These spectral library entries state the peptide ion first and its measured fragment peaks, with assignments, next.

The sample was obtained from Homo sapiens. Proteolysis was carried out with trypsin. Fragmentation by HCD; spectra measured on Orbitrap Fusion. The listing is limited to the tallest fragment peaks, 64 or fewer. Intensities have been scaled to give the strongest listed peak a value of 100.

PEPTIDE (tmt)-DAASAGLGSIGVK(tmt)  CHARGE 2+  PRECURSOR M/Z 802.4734
136.075	3
173.149	8
175.119	3
175.156	7
186.152	6
188.159	9
226.254	6
226.289	5
230.169	100 cleaved tag
247.197	4
248.179	13
273.212	13
344.212	5
345.195	54 b1+
376.275	74 y1+
388.238	19 a2+
416.233	42 b2+
459.280	14 a3+
475.345	15 y2+
487.269	45 b3+
532.364	59 y3+
546.306	10 a4+
556.286	8 b4-H2O+
574.301	45 b4+
617.344	10 a5+
627.328	7 b5-H2O+
645.337	23 b5+
645.452	12 y4+
646.464	4
689.360	3
702.359	47 b6+
732.487	14 y5+
733.479	6
774.452	4
787.451	13 a7+
789.501	35 y6+
793.471	12 precursor-H2O++
815.442	25 b7+
872.466	21 b8+
902.591	9 y7+
931.497	7 a9+
941.478	11 b9-H2O+
959.513	28 b9+
1030.646	16 y9+
1044.578	7
1045.560	3
1054.570	11 b10-H2O+
1072.588	11 b10+
1074.565	3
1103.613	3
1117.682	17 y10+
1129.601	17 b11+
1188.712	12 y11+
1200.665	5
1228.667	12 b12+
1246.672	4
1247.651	3
1259.737	14 y12+
1374.766	8
1428.808	6
1429.793	7
1431.796	6
1445.833	11
1446.810	39
Assignment confidence: 99%